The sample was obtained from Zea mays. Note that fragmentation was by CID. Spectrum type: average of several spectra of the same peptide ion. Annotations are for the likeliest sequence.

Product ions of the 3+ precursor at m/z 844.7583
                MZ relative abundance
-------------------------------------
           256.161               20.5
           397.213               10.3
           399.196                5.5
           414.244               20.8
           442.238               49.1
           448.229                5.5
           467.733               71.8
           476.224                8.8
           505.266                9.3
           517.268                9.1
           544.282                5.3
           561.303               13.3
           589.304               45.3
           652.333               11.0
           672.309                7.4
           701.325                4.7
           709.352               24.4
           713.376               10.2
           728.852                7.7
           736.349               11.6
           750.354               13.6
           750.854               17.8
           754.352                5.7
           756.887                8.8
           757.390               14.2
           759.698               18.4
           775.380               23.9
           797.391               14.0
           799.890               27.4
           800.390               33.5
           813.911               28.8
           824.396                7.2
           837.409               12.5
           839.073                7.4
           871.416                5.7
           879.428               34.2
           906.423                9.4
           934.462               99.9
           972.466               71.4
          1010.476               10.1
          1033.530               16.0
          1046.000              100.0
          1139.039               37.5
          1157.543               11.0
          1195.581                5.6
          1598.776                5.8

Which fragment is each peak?
505.266: y5, 652.333: y6, 709.352: y7, 837.409: y8, 934.462: y9, 467.733: y9(2+), 1033.530: y10, 517.268: y10(2+), 713.376: y14(2+), 756.887: y15(2+), 813.911: y16(2+), 879.428: y17(2+), 972.466: y18(2+), 1046.000: y19(2+), 1139.039: y20(2+), 759.698: y20(3+), 1195.581: y21(2+), 797.391: y21(3+), 256.161: b3, 442.238: b4, 589.304: b5, 775.380: b6, 906.423: b7, 672.309: b11(2+), 750.354: b13(2+), 1598.776: b14, 799.890: b14(2+), 414.244: a4, 561.303: a5, 839.073: precursor-17(3+), 750.854: b13(2+) 13C, 757.390: y15(2+) 13C, 800.390: b14(2+) 13C

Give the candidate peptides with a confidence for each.
AALWFWMNSVHGVVPQGFGATTR
How sure: 99%